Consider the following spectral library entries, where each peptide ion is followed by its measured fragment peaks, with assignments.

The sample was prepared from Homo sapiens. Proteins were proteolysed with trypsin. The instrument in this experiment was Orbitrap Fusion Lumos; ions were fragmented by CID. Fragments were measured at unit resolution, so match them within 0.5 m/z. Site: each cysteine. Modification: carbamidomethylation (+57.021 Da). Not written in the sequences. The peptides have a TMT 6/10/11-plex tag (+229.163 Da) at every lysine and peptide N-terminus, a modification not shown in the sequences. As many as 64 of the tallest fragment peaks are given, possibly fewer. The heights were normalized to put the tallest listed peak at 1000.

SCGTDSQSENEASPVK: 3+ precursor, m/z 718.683
572.48  1000 "y3", 791.99  733 "b13^2+", 659.46  391 "y4", 748.39  318 "b12^2+", 706.98  318, 783.09  285 "b13-H2O^2+", 730.57  209 "y5", 965.50  206 "b7", 703.95  204 "b11-H2O^2+", 739.52  186 "b12-H2O^2+",
890.00  177 "b15^2+", 376.32  169 "y1", 1181.53  140 "b9", 286.71  96 "y3^2+", 750.40  81 "b5", 686.97  72, 475.37  68 "y2", 881.06  65 "b15-H2O^2+", 1582.73  64 "b13", 778.03  62,
573.51  58 "y3 isotope", 712.61  58, 774.15  57, 582.32  50 "b9-H2O^2+", 648.49  48 "b10^2+", 660.42  44 "y4 isotope", 675.37  44, 701.42  43, 571.45  42, 685.98  42,
1052.59  42 "b8", 694.69  42, 697.24  39, 695.66  38, 635.33  38 "b4", 330.25  38 "y4^2+", 918.47  37, 837.46  36 "b6", 1495.70  35 "b12", 769.08  35,
709.86  34, 687.85  34, 460.24  32, 700.78  32, 474.27  31, 618.23  30, 356.88  29, 783.98  28, 669.62  27, 402.24  26,
531.30  25, 1424.67  25 "b11", 639.45  25 "b10-H2O^2+", 973.53  25 "y7", 478.57  24, 483.24  24, 651.85  24, 548.33  24, 526.82  22 "b8^2+", 765.52  22,
673.75  21, 591.41  21 "b9^2+", 1295.61  21 "b10", 731.56  20 "y5 isotope"
Match confidence: 99%

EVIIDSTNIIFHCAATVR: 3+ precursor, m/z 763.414
961.60  1000 "y8", 962.55  849, 608.12  800 "b9^2+", 814.46  780 "y7", 677.45  551 "y6", 745.84  546 "y13^2+", 1074.73  525 "y9", 799.57  519 "b5", 1075.67  497, 624.46  458,
815.50  449 "y7 isotope", 1101.68  398 "b8", 571.42  395 "b3", 684.51  354 "b4", 903.47  353, 476.56  339, 505.35  328, 1102.70  323 "b8 isotope", 376.32  317, 1022.53  294,
678.39  293 "y6 isotope", 481.45  291 "y8^2+", 886.79  287 "b13^2+", 407.93  265 "y7^2+", 958.02  255, 538.10  242 "y9^2+", 485.51  242, 800.58  238 "b5 isotope", 806.87  236 "b12^2+", 1215.72  212,
542.63  211, 523.41  210, 922.42  208 "b14^2+", 1133.58  201, 651.31  199 "y11^2+", 754.95  193, 737.55  185, 1214.73  183 "b9", 517.37  180 "y5", 533.61  180,
604.42  179, 1049.19  173, 551.82  168, 1328.81  160, 572.37  152 "b3 isotope", 1066.36  142, 884.63  136, 455.26  134, 747.49  130, 833.59  129,
1475.85  128, 693.34  127, 1021.49  127, 834.61  126, 506.31  125, 685.56  125 "b4 isotope", 790.42  124, 1004.48  121, 1084.63  121 "b8-NH3", 605.45  120,
999.57  113, 458.35  112 "b2", 1151.59  111, 751.84  110
Match confidence: 99%